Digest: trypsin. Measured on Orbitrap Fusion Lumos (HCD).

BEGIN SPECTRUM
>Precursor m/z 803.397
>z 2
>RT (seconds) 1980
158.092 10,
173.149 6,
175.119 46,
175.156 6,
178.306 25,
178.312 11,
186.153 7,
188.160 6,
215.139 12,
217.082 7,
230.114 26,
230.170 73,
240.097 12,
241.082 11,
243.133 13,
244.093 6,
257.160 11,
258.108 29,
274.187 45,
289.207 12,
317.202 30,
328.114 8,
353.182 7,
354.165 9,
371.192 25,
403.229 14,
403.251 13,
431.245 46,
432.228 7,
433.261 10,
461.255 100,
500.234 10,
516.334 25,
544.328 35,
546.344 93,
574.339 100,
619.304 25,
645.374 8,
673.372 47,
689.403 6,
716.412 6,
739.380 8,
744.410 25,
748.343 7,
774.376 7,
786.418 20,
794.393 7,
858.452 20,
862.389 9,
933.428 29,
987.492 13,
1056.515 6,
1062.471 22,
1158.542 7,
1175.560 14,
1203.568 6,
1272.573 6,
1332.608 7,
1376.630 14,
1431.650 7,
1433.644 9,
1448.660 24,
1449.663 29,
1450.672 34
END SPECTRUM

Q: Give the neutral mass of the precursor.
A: The neutral mass is 1604.779 Da, from (m/z − 1.00728) × 2.

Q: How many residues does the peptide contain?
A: Peptide length = 12 residues.

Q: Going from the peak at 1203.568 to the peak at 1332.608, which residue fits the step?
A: Spacing 129.040 -> glutamate (E), residue mass 129.043.

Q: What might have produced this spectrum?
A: (tmt)-SNIEANESEEVR (prob. 99%)

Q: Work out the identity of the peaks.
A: y1 (175.119), y2 (274.187), y3 (403.229), y5 (619.304), y6 (748.343), y7 (862.389), y8 (933.428), y9 (1062.471), y10 (1175.560), b1 (317.202), b2 (431.245), b3 (544.328), b4 (673.372), b5 (744.410), b6 (858.452), b7 (987.492), b9 (1203.568), b10 (1332.608), y1-17 (158.092), y2-17 (257.160), y11-17 (1272.573), b8-18 (1056.515), a1 (289.207), a2 (403.251), a3 (516.334), a4 (645.374), a5 (716.412), parent-18^2 (794.393), IE-28 internal (215.139), ES internal (217.082), IE internal (243.133), NE internal (244.093), whole tag (230.170)

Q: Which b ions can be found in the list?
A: b1, b2, b3, b4, b5, b6, b7, b9 and b10.

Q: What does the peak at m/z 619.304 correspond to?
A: Peak at m/z 619.304, assigned y5: the last 5 residues (SEEVR), charge 1+.